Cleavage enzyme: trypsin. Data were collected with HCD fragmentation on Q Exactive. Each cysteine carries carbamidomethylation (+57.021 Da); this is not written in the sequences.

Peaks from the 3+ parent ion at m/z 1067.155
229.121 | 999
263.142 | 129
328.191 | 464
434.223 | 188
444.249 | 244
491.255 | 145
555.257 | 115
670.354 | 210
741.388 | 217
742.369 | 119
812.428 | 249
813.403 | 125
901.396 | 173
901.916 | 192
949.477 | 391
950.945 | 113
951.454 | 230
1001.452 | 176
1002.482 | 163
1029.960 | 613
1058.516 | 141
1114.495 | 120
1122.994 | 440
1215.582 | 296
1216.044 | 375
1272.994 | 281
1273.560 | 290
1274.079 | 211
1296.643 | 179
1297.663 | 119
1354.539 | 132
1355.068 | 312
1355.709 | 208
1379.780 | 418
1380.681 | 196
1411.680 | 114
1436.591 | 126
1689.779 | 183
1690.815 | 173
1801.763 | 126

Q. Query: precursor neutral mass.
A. In daltons, 3198.443, from (m/z − 1.00728) × 3.

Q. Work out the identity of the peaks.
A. 434.223 = y3, 670.354 = y5, 741.388 = y6, 812.428 = y7, 949.477 = y8, 1296.643 = y11, 1411.680 = y12, 1801.763 = y15, 901.396 = y15++, 950.945 = y16++, 1001.452 = y17++, 1029.960 = y18++, 1122.994 = y19++, 1216.044 = y21++, 1273.560 = y22++, 1355.068 = y23++, 1436.591 = y24++, 229.121 = b2, 328.191 = b3, 491.255 = b4, 1114.495 = y19-NH3++, 263.142 = int(VY), 951.454 = y16++ 13C

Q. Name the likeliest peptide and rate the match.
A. VEVYYDGQ(+0.98)WGTVCDDDFSIHAAHVVCR
How sure: 0.90
Lower-ranked matches: VEVYYDGQWGTVCDDDFSIHAAHVVCR as its M+1 isotope, 0.10
The extra dalton could be deamidation or an isotope peak.

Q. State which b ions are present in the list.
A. b2, b3 and b4.